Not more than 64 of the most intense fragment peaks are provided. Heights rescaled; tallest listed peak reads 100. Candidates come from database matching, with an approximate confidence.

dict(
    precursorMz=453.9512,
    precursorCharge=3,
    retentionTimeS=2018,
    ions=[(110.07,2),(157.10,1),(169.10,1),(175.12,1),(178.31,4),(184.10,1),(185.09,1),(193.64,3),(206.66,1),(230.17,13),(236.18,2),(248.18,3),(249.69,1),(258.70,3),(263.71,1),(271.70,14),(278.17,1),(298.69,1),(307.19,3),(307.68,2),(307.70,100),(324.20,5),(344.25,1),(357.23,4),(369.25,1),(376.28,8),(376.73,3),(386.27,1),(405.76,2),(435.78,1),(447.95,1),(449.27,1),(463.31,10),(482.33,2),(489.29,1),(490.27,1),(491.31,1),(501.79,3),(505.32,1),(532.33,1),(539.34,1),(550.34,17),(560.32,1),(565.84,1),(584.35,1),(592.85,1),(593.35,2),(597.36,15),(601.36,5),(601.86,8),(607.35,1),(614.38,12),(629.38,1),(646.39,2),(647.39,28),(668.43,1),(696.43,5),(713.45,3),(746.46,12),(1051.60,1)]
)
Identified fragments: 376.28 is y1 +K(+229.16) | 463.31 is y2 +S | 550.34 is y3 +S | 647.39 is y4 +P | 324.20 is y4 2+ | 746.46 is y5 +V | 386.27 is b1 +(+229.16)-R | 193.64 is b1 2+ | 614.38 is b3 +ID | 307.70 is b3 2+ | 713.45 is b4 +V | 357.23 is b4 2+ | 405.76 is b5 2+ +P | 449.27 is b6 2+ +S | 532.33 is y3-H2O | 629.38 is y4-H2O | 482.33 is b2-NH3 | 597.36 is b3-NH3 | 298.69 is b3-H2O 2+ | 696.43 is b4-NH3 | 447.95 is precursor-H2O 3+ | 157.10 is int PS-CO | 185.09 is int PS | 230.17 is intact tag
Plausible peptides:
#1 (+229.16)-RIDVPSSK(+229.16) - 0.99
Modifications: a TMT 6/10/11-plex tag on the N-terminus and a TMT 6/10/11-plex tag on K8
Monoisotopic mass: 1358.8287 Da
Backbone bonds with an ion: 6 of 7
Precursor neutral mass: 1358.832 Da
Order taken from the database: I2-D3

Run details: The biological source of the sample is Arabidopsis thaliana. Recorded for this sample: strain: Col-4; material: seedlings; genotype: wild type; medium: half-strength Murashige and Skoog, 1% sucrose, agar; fraction: 5. Protease: trypsin. Acquisition: HCD on Orbitrap Fusion Lumos.